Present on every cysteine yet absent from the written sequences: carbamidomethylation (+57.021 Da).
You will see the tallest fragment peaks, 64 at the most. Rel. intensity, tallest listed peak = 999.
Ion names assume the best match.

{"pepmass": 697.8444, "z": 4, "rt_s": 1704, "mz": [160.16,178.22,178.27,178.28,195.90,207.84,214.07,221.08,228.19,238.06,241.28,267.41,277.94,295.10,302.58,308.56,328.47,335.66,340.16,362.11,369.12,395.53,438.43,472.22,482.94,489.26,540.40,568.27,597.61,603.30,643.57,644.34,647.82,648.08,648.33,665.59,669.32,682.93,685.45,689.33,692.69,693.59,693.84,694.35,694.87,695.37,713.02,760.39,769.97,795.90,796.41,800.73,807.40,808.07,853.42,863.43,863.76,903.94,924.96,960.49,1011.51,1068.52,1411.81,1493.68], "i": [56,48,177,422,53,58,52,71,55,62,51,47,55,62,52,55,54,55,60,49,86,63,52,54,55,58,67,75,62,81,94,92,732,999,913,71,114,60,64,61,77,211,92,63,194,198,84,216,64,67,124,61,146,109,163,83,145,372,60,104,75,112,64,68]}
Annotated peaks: y11^2+ at 644.34 | y12^2+ +T at 694.87 | y13^2+ +M at 760.39 | y14^2+ +A at 795.90 | y15^2+ +D at 853.42 | y16^2+ +T at 903.94 | y17^2+ +I at 960.49 | y19^2+ +DT at 1068.52 | y22^3+ +GNI at 807.40 | y24^3+ +PA at 863.43 | y24^4+ at 647.82 | y25^4+ +A at 665.59 | prec-NH3^4+ at 693.59 | internal PAGN at 340.16 | internal PAGNID at 568.27 | y24^4+ 13C at 648.08 | y24^4+ 13C2 at 648.33 | prec-NH3^4+ 13C at 693.84 | y12^2+ 13C at 695.37 | y14^2+ 13C at 796.41 | y24^3+ 13C at 863.76
Call: EAPAGNIDTITDAMTESQPKQTGTRR
Est. probability: 90%
Runners-up: n/a
Calculated mass: 2787.3457 Da
Share of listed intensity explained: 62%
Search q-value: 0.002
Protein match: Sister chromatid cohesion protein 1 (MCD1, Q12158)

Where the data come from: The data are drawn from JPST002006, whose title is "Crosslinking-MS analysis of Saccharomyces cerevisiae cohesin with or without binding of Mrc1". Origin (species): Saccharomyces cerevisiae. Crosslinking mass spectrometry of purified Saccharomyces cerevisiae cohesin mixed with the replication fork factors Tof1-Csm3 and Chl1, with or without Mrc1, was used to map direct protein contacts between replisome components and cohesin. Crosslinked peptides were enriched by size exclusion chromatography fractionation before LC-MS. The sample: material: purified proteins (cohesin, Tof1-Csm3, Chl1); treatment: with Mrc1; extract: size exclusion chromatography crosslink enrichment; fraction: SEC fraction 7. Proteolysis was carried out with trypsin. Acquisition instrument: Orbitrap Fusion Lumos.